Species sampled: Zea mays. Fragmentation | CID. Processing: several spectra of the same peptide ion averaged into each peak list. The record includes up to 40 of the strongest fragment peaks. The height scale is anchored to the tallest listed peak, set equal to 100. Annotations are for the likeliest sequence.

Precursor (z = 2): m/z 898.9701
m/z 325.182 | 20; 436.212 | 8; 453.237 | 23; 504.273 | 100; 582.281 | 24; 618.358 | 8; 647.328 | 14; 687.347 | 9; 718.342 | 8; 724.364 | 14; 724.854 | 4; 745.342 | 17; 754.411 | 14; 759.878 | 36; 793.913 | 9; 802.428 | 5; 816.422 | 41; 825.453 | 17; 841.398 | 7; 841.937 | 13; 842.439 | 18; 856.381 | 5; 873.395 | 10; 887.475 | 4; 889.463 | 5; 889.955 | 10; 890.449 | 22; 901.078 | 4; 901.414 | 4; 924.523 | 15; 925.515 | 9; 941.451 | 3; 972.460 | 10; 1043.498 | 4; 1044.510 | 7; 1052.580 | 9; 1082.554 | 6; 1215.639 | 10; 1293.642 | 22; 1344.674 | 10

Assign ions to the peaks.
325.18 b(3), 436.21 b(4)-NH3, 453.24 b(4), 504.27 y(5), 582.28 b(5), 647.33 b(11)++, 687.35 b(12)-NH3++, 724.36 b(13)++, 724.85 b(13)++ 13C, 745.34 b(6), 754.41 y(7), 759.88 b(14)++, 816.42 b(15)++, 825.45 y(8), 841.94 y(15)++, 842.44 y(15)++ 13C, 856.38 b(7)-NH3, 873.40 b(7), 889.96 prec-H2O++, 890.45 prec-NH3++, 924.52 y(9), 925.52 y(9) 13C, 972.46 b(8), 1043.50 b(9), 1052.58 y(10), 1215.64 y(11), 1293.64 b(11), 1344.67 y(12)

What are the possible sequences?
NPLQEYQVAHIPGALF
Chance of being right: 99%

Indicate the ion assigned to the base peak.
m/z 504.273 is labelled y(5), which refers to the last 5 residues (PGALF), charge 1+.

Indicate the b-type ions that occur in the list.
b3, b4, b5, b6, b7, b8, b9, b11, b13, b14 and b15.

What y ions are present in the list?
y5, y7, y8, y9, y10, y11, y12 and y15.

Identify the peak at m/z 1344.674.
m/z 1344.674: y(12), the last 12 residues (EYQVAHIPGALF), charge 1+.